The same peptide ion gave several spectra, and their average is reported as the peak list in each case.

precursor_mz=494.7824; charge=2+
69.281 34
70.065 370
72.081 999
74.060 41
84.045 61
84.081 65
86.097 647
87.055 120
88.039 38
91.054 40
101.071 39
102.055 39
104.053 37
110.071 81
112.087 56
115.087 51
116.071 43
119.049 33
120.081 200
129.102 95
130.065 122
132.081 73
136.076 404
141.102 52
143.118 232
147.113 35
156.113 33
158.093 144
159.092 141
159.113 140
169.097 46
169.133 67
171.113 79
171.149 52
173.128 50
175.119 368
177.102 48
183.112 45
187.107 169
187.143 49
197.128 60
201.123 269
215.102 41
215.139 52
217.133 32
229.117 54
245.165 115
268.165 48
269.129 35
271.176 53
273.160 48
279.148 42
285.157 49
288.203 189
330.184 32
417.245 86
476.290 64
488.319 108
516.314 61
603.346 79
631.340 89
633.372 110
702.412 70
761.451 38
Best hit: GLNAPFTLR
Confidence: high
Modified residues: none; Molecular formula: C45H73N13O12; Order not shown by the fragments: G1-L2, P5-T7
Annotation: 86.097 imm. L/I, 70.065 imm. P, 175.119 y1, 143.118 a2, 120.081 imm. F, 288.203 y2, 158.093 y1-NH3, 87.055 imm. N, 633.372 y5, 171.113 b2, 112.087 imm. R-NH3, 271.176 y2-NH3, 285.157 b3, 74.060 imm. T

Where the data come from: The sample was obtained from Escherichia coli. Fragmentation was done with HCD.